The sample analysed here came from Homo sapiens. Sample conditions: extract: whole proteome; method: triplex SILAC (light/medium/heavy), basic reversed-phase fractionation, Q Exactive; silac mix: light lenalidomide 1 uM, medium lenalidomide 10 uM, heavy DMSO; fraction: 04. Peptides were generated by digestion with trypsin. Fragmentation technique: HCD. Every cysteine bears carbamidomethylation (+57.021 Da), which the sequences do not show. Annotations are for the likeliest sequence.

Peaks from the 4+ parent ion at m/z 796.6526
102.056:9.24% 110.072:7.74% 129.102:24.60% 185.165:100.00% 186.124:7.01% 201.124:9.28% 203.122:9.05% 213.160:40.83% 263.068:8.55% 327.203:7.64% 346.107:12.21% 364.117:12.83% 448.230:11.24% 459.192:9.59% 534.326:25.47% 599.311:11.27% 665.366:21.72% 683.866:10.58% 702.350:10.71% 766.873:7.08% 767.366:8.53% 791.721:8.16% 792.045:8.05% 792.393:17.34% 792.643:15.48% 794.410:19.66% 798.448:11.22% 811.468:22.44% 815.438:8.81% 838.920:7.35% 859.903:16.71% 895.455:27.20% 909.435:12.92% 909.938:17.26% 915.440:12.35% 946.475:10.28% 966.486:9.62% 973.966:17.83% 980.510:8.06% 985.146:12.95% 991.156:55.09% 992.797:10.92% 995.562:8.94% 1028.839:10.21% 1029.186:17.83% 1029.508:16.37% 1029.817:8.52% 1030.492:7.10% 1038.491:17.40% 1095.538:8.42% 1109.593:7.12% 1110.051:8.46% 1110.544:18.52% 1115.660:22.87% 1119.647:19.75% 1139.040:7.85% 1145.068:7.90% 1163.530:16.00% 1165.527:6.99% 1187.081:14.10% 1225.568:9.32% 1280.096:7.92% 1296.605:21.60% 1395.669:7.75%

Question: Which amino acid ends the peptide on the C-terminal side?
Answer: Lysine, i.e. K.

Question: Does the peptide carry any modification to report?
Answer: None to report.

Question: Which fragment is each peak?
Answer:
534.326  y5
665.366  y6 +M
794.410  y7 +E
895.455  y8 +T
448.230  y8++
966.486  y9 +A
1110.544  y11 +GS
1225.568  y12 +D
1296.605  y13 +A
1395.669  y14 +V
766.873  y15++ +H
859.903  y17++ +EG
909.435  y18++ +V
973.966  y19++ +E
1038.491  y20++ +E
1187.081  y23++ +PSL
791.721  y23+++
1280.096  y25++ +DA
915.440  y27+++ +GK
991.156  y30+++ +GGL
1028.839  y31+++ +L
213.160  b2 +VL
327.203  b4 +GG
811.468  b9
995.562  b11 +PS
683.866  b14++ +LEE
1145.068  b24++
129.102  y1-H2O
185.165  a2
792.393  precursor-NH3++++
186.124  internal GK
201.124  internal SL
102.056  Imm-E
110.072  Imm-H
792.643  precursor-NH3++++ isotope
909.938  y18++ isotope

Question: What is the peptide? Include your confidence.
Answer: VLGGLGKDAPSLEEVEGHVADGSATEMGTTKK
Est. probability: 99%
Alternatives: none
Likely interfering peptide: EVSLGCMLNGQEVR, 2+, precursor 796.38. Ions: y6 702.350, y7 815.438, y8 946.475, y10 1163.530